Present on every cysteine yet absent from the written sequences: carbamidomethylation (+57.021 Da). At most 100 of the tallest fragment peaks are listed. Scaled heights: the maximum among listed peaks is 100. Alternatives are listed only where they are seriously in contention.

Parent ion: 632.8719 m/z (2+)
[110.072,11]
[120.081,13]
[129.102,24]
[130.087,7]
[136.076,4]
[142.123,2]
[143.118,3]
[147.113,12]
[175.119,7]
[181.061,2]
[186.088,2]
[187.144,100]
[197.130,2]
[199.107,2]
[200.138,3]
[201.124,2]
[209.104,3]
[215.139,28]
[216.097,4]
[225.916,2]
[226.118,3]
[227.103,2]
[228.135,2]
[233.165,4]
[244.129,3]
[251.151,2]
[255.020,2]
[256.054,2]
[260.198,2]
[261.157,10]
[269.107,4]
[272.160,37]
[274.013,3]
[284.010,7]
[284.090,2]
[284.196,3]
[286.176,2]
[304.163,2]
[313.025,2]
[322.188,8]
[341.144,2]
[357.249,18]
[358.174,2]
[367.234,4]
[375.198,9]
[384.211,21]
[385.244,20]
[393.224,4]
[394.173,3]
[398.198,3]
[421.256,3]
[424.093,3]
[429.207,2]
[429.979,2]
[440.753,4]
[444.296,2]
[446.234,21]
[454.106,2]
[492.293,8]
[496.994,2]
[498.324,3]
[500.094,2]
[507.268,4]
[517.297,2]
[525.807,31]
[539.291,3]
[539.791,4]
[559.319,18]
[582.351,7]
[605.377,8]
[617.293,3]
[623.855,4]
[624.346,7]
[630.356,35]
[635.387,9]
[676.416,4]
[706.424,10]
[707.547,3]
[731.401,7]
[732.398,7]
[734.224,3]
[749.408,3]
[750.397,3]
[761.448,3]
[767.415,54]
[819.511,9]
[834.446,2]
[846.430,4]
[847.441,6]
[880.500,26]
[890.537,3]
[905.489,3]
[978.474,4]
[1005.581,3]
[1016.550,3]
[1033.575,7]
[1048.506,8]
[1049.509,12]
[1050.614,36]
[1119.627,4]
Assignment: TIGLIHAIANNK
Posterior probability: 99%
Mass error: -0.5 ppm
Cleavages seen: 11 of 11
From protein: Ubiquitin carboxyl-terminal hydrolase isozyme L3 (UCHL3, P15374)
Taxon: Homo sapiens
Identified fragments: y1 = 147.11 | y2 = 261.16 | y3 = 375.20 | y4 = 446.23 | y5 = 559.32 | y6 = 630.36 | y7 = 767.42 | y7²⁺ = 384.21 | y8 = 880.50 | y8²⁺ = 440.75 | y10 = 1050.61 | y10²⁺ = 525.81 | y11²⁺ = 582.35 | b2 = 215.14 | b3 = 272.16 | b4 = 385.24 | b5 = 498.32 | b6 = 635.39 | b7 = 706.42 | b8 = 819.51 | b9 = 890.54 | y1-H2O = 129.10 | y1-NH3 = 130.09 | y2-NH3 = 244.13 | y3-NH3 = 358.17 | y4-NH3 = 429.21 | y10-NH3 = 1033.58 | y10-NH3²⁺ = 517.30 | b2-H2O = 197.13 | b4-H2O = 367.23 | a2 = 187.14 | a4 = 357.25 | internal-AN = 186.09 | internal-HA = 209.10 | internal-IH = 251.15 | internal-IGL = 284.20 | internal-IHA = 322.19 | internal-HAIA = 393.22 | internal-GLIH = 421.26 | immonium H = 110.07

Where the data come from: The sample is from Homo sapiens. Fragmentation method: HCD.